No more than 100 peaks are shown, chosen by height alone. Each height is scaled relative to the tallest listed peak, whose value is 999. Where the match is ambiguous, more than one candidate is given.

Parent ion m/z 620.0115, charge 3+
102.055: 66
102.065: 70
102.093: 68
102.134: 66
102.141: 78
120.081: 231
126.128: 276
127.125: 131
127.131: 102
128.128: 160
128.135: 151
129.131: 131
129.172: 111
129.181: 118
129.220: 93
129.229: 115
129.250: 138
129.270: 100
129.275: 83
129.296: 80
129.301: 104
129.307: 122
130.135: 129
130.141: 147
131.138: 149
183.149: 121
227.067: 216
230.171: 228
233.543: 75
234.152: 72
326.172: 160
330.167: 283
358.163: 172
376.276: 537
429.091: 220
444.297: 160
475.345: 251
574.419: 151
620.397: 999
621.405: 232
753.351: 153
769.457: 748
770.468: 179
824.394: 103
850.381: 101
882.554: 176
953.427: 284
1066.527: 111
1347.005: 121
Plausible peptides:
1. [+229.1629]-YDNMAELFAVVK[+229.1629] [very strong]
Modified residues: a TMT 6/10/11-plex tag on the N-terminus and a TMT 6/10/11-plex tag on K12
Molecular formula: C80[13C]8H138N16[15N]2O23S
Error: +0.8 ppm
Observed mass: 1857.013 Da
Residues whose order the peaks leave open: Y1-M4, F8-A9
Ions assigned: 376.276: y1, 475.345: y2, 574.419: y3, 753.351: b4, 824.394: b5, 953.427: b6, 1066.527: b7, 102.055: Imm-E, 120.081: Imm-F, 230.171: tag ion, 126.128: reporter, 127.125: reporter, 127.131: reporter, 128.128: reporter, 128.135: reporter, 129.131: reporter, 130.135: reporter, 130.141: reporter, 131.138: reporter

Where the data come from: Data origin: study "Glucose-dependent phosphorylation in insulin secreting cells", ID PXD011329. The sample originates from Rattus norvegicus. Recorded for this sample: strain: INS-1E; material: cell lysate; medium: Krebs-Ringer bicarbonate HEPES buffer; multiplexed conditions: high glucose 16.7 mM and low glucose 2.5 mM at 5, 30 and 60 min. Proteolysis: trypsin. Acquired on LTQ Orbitrap Elite.